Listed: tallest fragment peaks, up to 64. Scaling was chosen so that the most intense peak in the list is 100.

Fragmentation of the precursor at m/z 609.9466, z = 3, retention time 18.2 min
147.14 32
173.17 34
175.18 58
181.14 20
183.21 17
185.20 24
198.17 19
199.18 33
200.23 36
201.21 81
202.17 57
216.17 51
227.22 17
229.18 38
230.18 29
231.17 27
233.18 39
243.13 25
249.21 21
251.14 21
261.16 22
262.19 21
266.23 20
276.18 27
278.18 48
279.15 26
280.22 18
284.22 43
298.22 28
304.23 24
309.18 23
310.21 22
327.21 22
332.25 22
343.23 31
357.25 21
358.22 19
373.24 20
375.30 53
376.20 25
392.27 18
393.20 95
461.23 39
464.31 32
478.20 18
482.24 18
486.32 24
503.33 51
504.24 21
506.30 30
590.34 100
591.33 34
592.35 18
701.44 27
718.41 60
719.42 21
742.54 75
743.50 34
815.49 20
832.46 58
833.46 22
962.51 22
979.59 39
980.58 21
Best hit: YNDLQSQFNQSQAER (99%)
Calculated monoisotopic mass: 1826.8184 Da; Cleavages seen: 11 of 14; Observed mass: 1826.818 Da; Residues the ladder does not order: Y1-N2, Q5-Q7
Explained peaks: 175.18: y1; 304.23: y2; 375.30: y3; 503.33: y4; 590.34: y5; 718.41: y6; 832.46: y7; 979.59: y8; 278.18: b2; 393.20: b3; 506.30: b4; 357.25: y3-H2O; 486.32: y4-NH3; 962.51: y8-NH3; 261.16: b2-NH3; 504.24: y4 13C; 591.33: y5 13C; 719.42: y6 13C; 833.46: y7 13C; 980.58: y8 13C

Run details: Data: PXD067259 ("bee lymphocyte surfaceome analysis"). Organism of origin: Apis mellifera. Peptides were generated by digestion with trypsin. The instrument in this experiment was Orbitrap Exploris 240; ions were fragmented by HCD. MS2 resolution: low (0.5 m/z tolerance).